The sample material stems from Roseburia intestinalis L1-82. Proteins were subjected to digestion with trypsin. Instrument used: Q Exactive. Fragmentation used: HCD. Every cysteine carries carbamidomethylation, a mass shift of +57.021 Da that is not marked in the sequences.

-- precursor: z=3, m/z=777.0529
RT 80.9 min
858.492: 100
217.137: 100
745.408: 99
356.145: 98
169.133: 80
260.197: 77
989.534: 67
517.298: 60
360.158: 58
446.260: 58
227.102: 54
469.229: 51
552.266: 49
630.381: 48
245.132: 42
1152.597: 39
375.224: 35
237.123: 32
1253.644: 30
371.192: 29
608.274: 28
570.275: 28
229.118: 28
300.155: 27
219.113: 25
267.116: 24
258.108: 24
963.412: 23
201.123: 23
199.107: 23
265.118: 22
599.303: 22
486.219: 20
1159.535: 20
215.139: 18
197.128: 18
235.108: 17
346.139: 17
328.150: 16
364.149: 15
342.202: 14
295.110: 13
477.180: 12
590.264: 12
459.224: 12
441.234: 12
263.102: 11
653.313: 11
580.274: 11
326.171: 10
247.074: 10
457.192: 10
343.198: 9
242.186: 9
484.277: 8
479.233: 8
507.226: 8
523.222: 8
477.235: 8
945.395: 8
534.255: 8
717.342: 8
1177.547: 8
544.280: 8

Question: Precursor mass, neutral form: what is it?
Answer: With 1.00728 as the proton mass, (m/z − 1.00728) × 3 = 2328.137 Da.

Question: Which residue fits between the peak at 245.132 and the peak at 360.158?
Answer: Here the gap is 115.026, a match for aspartate (D) with its residue mass of 115.027.

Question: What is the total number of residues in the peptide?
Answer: Peptide length = 20 residues.

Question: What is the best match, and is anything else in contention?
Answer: LMDFTPEEITYMIDLAADLK
Estimated confidence: high, 99%

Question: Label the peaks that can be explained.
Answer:
197.128	internal IT-18
199.107	internal TP
201.123	internal ID-28
215.139	internal IT
217.137	a2
227.102	internal PE
229.118	internal ID
235.108	internal DF-28
237.123	internal TY-28
242.186	y2-18
245.132	b2
247.074	internal MD
258.108	internal AAD
260.197	y2
263.102	internal DF
265.118	internal TY
267.116	internal YM-28
295.110	internal YM
300.155	internal DLA
328.150	internal TPE
342.202	internal IDL
346.139	internal DFT-18
356.145	internal PEE
360.158	b3
364.149	internal DFT
371.192	internal DLAA
375.224	y3
446.260	y4
457.192	internal TPEE
469.229	internal PEEI
479.233	a4
507.226	b4
517.298	y5
523.222	internal YMID
570.275	internal PEEIT
590.264	b5-18
608.274	b5
630.381	y6
745.408	y7
858.492	y8
945.395	b8-18
963.412	b8
989.534	y9
1152.597	y10
1159.535	b10-18
1177.547	b10
1253.644	y11

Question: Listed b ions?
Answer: b2, b3, b4, b5, b8 and b10.

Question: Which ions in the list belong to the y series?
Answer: y2, y3, y4, y5, y6, y7, y8, y9, y10 and y11.

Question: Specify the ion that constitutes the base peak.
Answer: The peak at m/z 858.492 belongs to y8, i.e. the last 8 residues (IDLAADLK), charge 1+.

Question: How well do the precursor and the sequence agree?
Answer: Against the calculated m/z of 777.0496, the error is +4.3 ppm.